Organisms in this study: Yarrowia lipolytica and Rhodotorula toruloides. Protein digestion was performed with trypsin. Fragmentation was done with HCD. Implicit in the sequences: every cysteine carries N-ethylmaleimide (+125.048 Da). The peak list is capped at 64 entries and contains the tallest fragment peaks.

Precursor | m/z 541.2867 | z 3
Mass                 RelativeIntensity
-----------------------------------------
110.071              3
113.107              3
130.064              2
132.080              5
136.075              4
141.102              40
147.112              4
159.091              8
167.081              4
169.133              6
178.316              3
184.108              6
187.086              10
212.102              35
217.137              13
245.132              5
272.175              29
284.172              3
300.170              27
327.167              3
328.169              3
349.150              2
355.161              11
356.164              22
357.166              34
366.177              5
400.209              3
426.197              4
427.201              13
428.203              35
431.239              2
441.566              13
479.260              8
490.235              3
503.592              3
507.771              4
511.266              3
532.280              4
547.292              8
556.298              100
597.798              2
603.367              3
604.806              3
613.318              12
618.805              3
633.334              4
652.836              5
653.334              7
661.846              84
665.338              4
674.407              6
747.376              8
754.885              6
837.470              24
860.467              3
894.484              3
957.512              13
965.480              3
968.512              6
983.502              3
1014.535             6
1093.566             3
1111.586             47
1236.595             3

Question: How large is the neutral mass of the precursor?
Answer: In daltons, 1620.838, from (m/z − 1.00728) × 3.

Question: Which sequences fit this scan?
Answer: IWPNPGPLNTTFHK, secure, 99%

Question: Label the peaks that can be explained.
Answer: imm. H at 110.071 | y1 at 147.112 | imm. W at 159.091 | internal PN-CO at 184.108 | internal PN at 212.102 | a2 at 272.175 | y2 at 284.172 | b2 at 300.170 | internal PNPG at 366.177 | y3 at 431.239 | y12+++ at 441.566 | y8++ at 479.260 | y13+++ at 503.592 | y9++ at 507.771 | b4 at 511.266 | y10-H2O++ at 547.292 | y10++ at 556.298 | y11-NH3++ at 604.806 | y11++ at 613.318 | y5 at 633.334 | y12-H2O++ at 652.836 | y12-NH3++ at 653.334 | y12++ at 661.846 | b6 at 665.338 | y6 at 747.376 | y13++ at 754.885 | y7 at 860.467 | y8 at 957.512 | y9 at 1014.535 | y10 at 1111.586